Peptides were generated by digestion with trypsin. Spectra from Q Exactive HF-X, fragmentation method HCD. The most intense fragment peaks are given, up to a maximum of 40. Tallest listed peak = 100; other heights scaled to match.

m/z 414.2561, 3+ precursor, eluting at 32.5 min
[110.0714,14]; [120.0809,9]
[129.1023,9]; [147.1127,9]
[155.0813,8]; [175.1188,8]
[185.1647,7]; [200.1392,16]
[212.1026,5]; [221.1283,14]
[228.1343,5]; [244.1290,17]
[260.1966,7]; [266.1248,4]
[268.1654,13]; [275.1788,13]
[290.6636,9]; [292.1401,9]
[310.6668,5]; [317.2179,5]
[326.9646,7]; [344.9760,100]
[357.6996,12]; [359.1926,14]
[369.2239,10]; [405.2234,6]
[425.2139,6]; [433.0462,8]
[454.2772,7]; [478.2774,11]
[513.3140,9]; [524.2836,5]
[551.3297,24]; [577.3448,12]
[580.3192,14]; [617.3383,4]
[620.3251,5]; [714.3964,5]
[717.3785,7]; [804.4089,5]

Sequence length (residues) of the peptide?
Its length is 11 residues.

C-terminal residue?
The residue is lysine (K).

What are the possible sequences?
LVHQVLPGHLK 99%

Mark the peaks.
147.1127,y1 +K
260.1966,y2 +L
454.2772,y4 +GH
551.3297,y5 +P
478.2774,b4
577.3448,b5 +V
129.1023,y1-H2O
185.1647,a2
110.0714,immonium H

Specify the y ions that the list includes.
y1, y2, y4 and y5.

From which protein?
Elongator complex protein 2 (A0A0F7SM53), residues 51 to 61.